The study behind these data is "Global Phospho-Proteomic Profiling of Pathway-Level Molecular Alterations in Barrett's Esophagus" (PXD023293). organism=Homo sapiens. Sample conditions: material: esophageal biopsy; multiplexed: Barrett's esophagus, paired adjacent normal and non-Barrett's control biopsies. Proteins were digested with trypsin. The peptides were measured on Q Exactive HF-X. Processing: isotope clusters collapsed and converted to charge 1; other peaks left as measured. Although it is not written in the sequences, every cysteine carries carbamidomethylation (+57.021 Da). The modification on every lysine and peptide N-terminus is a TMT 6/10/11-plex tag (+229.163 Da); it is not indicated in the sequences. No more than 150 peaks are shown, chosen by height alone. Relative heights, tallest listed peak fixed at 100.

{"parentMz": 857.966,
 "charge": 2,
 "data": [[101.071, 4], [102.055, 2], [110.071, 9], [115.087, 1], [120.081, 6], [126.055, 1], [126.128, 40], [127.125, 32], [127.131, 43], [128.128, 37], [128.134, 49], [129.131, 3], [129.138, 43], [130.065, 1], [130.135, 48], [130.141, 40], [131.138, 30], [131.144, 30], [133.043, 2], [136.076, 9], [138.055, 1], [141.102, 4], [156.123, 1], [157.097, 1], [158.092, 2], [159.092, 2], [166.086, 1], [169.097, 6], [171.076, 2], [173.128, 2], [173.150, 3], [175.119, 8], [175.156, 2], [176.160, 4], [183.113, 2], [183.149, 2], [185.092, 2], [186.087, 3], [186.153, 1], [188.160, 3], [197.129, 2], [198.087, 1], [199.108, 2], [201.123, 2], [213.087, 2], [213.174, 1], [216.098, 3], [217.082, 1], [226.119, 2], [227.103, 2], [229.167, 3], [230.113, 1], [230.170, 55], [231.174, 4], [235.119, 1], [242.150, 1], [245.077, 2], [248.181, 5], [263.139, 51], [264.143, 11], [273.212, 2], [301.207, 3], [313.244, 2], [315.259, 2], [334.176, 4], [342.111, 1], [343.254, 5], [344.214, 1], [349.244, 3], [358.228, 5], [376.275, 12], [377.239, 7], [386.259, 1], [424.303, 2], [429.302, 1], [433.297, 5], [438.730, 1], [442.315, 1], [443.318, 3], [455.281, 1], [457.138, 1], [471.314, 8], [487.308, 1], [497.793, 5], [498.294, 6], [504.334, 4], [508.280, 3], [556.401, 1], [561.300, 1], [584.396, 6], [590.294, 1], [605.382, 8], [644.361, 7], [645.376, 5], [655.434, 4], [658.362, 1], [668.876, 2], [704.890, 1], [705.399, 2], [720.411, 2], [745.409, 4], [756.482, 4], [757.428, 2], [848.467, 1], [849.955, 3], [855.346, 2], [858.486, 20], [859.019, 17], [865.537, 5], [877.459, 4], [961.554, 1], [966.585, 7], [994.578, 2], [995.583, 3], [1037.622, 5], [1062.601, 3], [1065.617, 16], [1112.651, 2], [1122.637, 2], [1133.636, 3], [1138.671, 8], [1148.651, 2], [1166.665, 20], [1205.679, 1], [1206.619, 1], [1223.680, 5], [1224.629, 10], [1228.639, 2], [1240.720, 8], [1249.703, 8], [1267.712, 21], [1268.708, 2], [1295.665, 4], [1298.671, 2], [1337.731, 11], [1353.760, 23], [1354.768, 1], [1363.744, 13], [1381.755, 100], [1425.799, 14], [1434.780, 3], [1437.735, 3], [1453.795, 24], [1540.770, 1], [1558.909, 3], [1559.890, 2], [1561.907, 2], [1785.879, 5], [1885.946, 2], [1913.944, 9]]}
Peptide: FMKEATTNAPF
Confidence: 99%
Next best: none
Modifications: only the fixed ones; Intensity explained: 66%; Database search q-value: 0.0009; Protein match: Leukocyte elastase inhibitor (SERPINB1, P30740); Organism: Homo sapiens
Ion assignments:
166.086	y(1)
263.139	y(2)
334.176	y(3)
377.239	b(1)
508.280	b(2)
865.537	b(3)
994.578	b(4)
1065.617	b(5)
1166.665	b(6)
1267.712	b(7)
1381.755	b(8)
1148.651	b(6)-H2O
1249.703	b(7)-H2O
1363.744	b(8)-H2O
1434.780	b(9)-H2O
349.244	a(1)
966.585	a(4)
1037.622	a(5)
1138.671	a(6)
1353.760	a(8)
102.055	imm. E
120.081	imm. F
230.170	intact tag
126.128	reporter
127.125	reporter
127.131	reporter
128.128	reporter
128.134	reporter
129.131	reporter
129.138	reporter
130.135	reporter
130.141	reporter
131.138	reporter
131.144	reporter
231.174	intact tag isotope
264.143	y(2) isotope
1268.708	b(7) isotope
1354.768	a(8) isotope